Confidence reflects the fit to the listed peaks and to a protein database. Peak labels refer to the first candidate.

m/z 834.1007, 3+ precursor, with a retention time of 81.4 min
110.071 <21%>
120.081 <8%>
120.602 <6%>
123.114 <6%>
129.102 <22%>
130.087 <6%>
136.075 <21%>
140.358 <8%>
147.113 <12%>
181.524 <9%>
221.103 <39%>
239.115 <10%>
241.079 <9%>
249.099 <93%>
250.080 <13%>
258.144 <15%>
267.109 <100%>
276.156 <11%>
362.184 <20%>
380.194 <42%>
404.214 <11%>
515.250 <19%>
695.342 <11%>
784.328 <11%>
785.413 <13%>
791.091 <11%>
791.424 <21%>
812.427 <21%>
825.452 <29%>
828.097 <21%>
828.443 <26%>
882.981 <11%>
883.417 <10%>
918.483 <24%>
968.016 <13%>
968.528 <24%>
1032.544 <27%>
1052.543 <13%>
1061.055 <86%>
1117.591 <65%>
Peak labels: 110.071: immonium H, 129.102: y1-18, 130.087: y1-17, 136.075: immonium Y, 147.113: y1, 239.115: a2, 249.099: b2-18, 258.144: y2-18, 267.109: b2, 276.156: y2, 362.184: b3-18, 380.194: b3, 404.214: y3, 515.250: y4-17, 695.342: y5, 791.091: y20^3+, 791.424: y20^3+ M+1, 825.452: y13^2+, 828.097: parent-18^3+, 918.483: y15^2+, 968.016: y16^2+, 1032.544: y17^2+, 1052.543: y18-17^2+, 1061.055: y18^2+, 1117.591: y19^2+
ID: EHLGEVADALRPLYLQYQQEK
Confidence: 99%
Formula: C112H174N30O35
Matched intensity: 77%
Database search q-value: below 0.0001
Source protein: Heat shock protein 101, putative (TGME49_257990, S8GLC5)
Position in protein: 444-464
Species: Toxoplasma gondii

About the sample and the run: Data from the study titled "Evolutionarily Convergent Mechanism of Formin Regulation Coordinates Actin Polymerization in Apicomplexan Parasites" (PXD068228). Sample origin: Toxoplasma gondii ME49. Experimental condition: strain: ME49; extract: in-gel tryptic digest. Proteolytic enzyme: trypsin. The experiment used Orbitrap Eclipse as its mass spectrometer.